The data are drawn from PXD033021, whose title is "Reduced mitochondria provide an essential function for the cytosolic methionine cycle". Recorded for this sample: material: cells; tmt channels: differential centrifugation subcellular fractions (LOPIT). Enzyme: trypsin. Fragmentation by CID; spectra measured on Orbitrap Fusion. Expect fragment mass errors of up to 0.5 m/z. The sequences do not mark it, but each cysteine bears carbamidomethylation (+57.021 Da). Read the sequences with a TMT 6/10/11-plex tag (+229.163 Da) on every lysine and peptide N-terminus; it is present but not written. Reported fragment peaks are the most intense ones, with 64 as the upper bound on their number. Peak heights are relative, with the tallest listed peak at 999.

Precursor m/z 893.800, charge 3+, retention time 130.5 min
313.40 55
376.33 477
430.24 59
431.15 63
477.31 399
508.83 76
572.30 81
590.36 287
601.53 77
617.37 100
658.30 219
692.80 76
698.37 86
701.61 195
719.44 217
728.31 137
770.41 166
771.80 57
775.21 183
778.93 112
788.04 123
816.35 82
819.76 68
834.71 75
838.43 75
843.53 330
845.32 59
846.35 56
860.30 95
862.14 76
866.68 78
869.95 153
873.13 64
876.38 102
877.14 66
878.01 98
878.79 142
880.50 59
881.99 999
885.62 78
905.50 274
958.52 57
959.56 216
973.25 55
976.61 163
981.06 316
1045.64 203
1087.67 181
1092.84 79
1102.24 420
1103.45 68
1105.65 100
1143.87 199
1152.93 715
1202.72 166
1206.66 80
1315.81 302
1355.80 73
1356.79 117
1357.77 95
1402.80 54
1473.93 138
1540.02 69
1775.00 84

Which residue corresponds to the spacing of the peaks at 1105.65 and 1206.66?
They sit 101.01 apart, and that matches threonine (T) (residue mass 101.05).

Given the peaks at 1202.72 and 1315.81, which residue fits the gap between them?
Spacing 113.09 -> leucine or isoleucine (L/I), residue mass 113.08.

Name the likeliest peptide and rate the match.
1) NTGDTGLAGADISATEAWELTK, probability 99%

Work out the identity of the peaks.
y1 = 376.33 | y2 = 477.31 | b9++ = 508.83 | y3-H2O = 572.30 | y3 = 590.36 | b4 = 617.37 | b12++ = 658.30 | b13-H2O++ = 692.80 | y4 = 719.44 | b14-H2O++ = 728.31 | b6 = 775.21 | b15-H2O++ = 778.93 | b15++ or y12-H2O++ = 788.04 | b16-H2O++ = 843.53 | y5 = 905.50 | y6-H2O = 958.52 | b8 = 959.56 | y6 = 976.61 | b18++ = 981.06 | b19++ = 1045.64 | b10 or y7-H2O = 1087.67 | b20++ = 1102.24 | y7 = 1105.65 | b21-H2O++ = 1143.87 | b21++ = 1152.93 | b11 = 1202.72 | y8 = 1206.66 | b12 = 1315.81 | b13 = 1402.80 | b14 = 1473.93 | b17 = 1775.00

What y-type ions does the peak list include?
y1, y2, y3, y4, y5, y6, y7 and y8.

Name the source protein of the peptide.
Choice-of-anchor D domain (PAPYR_5643, A0ABQ8UIP6), residues 1706 to 1727.

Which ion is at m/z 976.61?
The signal at m/z 976.61 is annotated y6: the last 6 residues (AWELTK), charge 1+.